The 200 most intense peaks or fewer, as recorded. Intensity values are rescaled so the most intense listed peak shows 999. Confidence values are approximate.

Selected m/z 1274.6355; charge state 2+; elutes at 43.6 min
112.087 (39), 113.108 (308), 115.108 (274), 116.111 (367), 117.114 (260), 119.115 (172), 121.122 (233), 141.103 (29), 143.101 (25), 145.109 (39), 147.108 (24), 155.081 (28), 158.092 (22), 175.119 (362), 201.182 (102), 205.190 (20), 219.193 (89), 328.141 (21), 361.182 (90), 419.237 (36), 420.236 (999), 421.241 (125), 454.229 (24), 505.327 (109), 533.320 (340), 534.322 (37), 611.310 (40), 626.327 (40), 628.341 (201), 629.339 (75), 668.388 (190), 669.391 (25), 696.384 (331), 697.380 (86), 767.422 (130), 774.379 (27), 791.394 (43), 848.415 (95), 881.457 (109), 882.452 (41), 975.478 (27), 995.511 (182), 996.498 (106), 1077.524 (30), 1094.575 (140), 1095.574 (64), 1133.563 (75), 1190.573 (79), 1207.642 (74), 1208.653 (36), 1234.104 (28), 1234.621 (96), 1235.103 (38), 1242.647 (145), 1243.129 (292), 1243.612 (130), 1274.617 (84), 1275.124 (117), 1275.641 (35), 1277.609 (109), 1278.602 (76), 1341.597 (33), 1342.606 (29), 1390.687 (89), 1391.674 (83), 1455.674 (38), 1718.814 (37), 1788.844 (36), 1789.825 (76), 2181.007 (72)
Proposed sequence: (itraq8)-DLYANNVLSGGTTM(ox)YPGIADR
ID confidence: confident
Modifications: an iTRAQ 8-plex tag on the N-terminus and oxidation on M14
Formula: C103[13C]7H174N29[15N]O37S
Calculated mass: 2547.2582 Da
Mass error: -0.7 ppm
Bonds covered: 12 of 20
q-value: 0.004
Measured neutral mass: 2547.256 Da
Annotation: imm. R-NH3 112.087 | tag reporter 113.108 | tag reporter 115.108 | tag reporter 116.111 | tag reporter 117.114 | tag reporter 119.115 | tag reporter 121.122 | int. PG 155.081 | y1-NH3+ 158.092 | y1+ 175.119 | y3+ 361.182 | b1+ 420.236 | b1+ isotope 421.241 | int. PGIAD 454.229 | a2+ 505.327 | b2+ 533.320 | b2+ isotope 534.322 | y6-NH3+ 611.310 | y6+ 628.341 | y6+ isotope 629.339 | a3+ 668.388 | a3+ isotope 669.391 | b3+ 696.384 | b4+ 767.422 | y7-NH3+ 774.379 | y7+ 791.394 | b5+ 881.457 | y9-CH4SO+ 975.478 | b6+ 995.511 | b7+ 1094.575 | b7+ isotope 1095.574 | y12-CH4SO+ 1190.573 | b8+ 1207.642 | b8+ isotope 1208.653 | y13-CH4SO+ 1277.609 | y13-CH4SO+ isotope 1278.602 | y13+ 1341.597 | y13+ isotope 1342.606 | y14-CH4SO+ 1390.687

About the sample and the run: Proteolysis: trypsin. Acquired on Q Exactive.